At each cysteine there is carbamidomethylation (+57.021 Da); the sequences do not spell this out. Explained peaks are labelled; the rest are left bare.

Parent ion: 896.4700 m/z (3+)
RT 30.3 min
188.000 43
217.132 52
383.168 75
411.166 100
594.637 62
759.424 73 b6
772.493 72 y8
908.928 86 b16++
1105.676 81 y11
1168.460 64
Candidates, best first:
1. RVEFNIISGTSMSCPHVSGLAALLK [60%]
Measured neutral mass: 2686.388 Da

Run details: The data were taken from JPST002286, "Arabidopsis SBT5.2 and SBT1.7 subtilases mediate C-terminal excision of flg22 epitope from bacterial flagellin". The study sought Arabidopsis apoplastic proteases that cleave bacterial flagellin at the C-terminus of the flg22 epitope. Proteins secreted into submerged culture medium were separated by native two-dimensional electrophoresis, active gel pieces were found with a fluorescence-quenching substrate and identified by in-gel digestion proteomics. Flagellin digests made with medium from wild-type and subtilase mutant plants were compared, and the leaf apoplast proteome was compared with the submerged culture medium proteome. Sample conditions: organism: Arabidopsis thaliana; strain: Columbia; material: native 2D gel piece of submerged culture medium; genotype: wild type; medium: B5 liquid medium with 1% sucrose; extract: in-gel Lys-C/trypsin digest. The proteins underwent trypsin digestion. Peptides were fragmented with HCD and the spectra were recorded on Q Exactive.